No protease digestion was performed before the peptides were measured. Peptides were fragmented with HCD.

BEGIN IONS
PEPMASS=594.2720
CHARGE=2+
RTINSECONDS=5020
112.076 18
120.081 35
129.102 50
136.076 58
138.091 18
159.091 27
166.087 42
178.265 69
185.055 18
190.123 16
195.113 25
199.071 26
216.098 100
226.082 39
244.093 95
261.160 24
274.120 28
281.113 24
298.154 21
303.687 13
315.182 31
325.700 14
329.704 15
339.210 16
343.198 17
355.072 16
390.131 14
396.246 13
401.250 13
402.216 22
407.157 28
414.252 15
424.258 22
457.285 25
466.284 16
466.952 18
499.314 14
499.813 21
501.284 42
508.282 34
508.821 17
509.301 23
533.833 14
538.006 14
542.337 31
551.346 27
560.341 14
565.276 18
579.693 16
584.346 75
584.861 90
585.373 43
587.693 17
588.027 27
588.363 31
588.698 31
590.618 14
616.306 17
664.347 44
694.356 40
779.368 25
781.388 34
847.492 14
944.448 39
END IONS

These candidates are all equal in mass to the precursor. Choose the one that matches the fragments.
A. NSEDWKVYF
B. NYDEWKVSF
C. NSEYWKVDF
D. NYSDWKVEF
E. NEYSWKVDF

Answer: E
b and y ions with a match: 1 for A, 1 for B, 4 for C, 1 for D and 8 for E.

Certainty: 0.99
Assigned peaks:
120.081	imm F
136.076	imm Y
159.091	imm W
166.087	y1
216.098	a2
226.082	b2-H2O
244.093	b2
281.113	y2
343.198	internal KVD
390.131	b3-NH3
402.216	internal SWK
407.157	b3
414.252	internal WKV
501.284	internal SWKV
508.282	y4
565.276	internal YSWK
694.356	y5
781.388	y6
944.448	y7